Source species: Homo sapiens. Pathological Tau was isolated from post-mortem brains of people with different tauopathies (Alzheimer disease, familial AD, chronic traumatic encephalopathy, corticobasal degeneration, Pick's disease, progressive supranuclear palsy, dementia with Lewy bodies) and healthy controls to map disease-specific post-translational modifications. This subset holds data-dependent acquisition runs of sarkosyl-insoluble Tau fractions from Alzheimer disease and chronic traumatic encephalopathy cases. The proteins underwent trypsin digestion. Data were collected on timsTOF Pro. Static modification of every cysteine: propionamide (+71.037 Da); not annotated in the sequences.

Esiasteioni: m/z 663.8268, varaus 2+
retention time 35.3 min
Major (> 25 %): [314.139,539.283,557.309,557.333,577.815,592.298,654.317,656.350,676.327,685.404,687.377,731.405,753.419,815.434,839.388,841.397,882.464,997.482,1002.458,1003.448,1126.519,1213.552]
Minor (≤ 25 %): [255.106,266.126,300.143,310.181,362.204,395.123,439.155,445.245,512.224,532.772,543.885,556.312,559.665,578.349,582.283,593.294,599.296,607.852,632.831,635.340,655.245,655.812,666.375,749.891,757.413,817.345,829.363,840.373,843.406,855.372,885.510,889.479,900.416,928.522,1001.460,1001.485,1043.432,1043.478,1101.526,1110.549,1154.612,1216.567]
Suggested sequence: ISEDESSGLVYK - strong
Chemical formula: C57H91N13O23 | Mass error: +3.0 ppm | Share of listed intensity explained: 15% | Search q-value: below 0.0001 | Species: Homo sapiens | Observed mass: 1325.639 Da
Peaks accounted for: 310.181 -> y2+, 666.375 -> y6+, 753.419 -> y7+, 882.464 -> y8+, 997.482 -> y9+, 1126.519 -> y10+, 1213.552 -> y11+